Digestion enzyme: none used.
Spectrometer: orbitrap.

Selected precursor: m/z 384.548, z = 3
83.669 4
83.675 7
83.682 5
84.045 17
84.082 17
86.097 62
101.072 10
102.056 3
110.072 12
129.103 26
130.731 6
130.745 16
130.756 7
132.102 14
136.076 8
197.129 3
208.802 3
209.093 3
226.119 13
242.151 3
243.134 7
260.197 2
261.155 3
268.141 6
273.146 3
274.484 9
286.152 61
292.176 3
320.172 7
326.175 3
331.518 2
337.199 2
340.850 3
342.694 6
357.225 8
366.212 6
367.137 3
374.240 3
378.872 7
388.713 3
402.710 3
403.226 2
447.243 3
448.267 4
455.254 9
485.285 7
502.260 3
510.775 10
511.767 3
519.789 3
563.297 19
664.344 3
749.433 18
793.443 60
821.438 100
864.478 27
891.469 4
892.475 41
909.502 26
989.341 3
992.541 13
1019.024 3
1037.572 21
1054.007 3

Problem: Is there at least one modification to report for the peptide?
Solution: No, there is none to report.

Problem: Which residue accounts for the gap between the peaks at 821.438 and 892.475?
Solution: The peaks are 71.037 apart, matching alanine (A) with residue mass 71.037.

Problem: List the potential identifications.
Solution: RERELHAQL - 0.99

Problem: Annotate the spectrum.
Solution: Imm-E-H2O 84.045 | Imm-L/I 86.097 | Imm-Q 101.072 | Imm-E 102.056 | Imm-H 110.072 | y1 132.102 | y4-NH3²⁺ 226.119 | y2-H2O 242.151 | y2-NH3 243.134 | b2-H2O 268.141 | b2 286.152 | b5²⁺ 342.694 | prec-NH3³⁺ 378.872 | b6-NH3²⁺ 402.710 | b8-NH3²⁺ 502.260 | b8²⁺ 510.775 | a6 793.443 | b6 821.438 | a7 864.478 | b7 892.475

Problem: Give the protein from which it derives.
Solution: A-kinase anchor protein 9 (AKAP9, Q99996), residues 3318 to 3326.

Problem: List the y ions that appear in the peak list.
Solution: y1.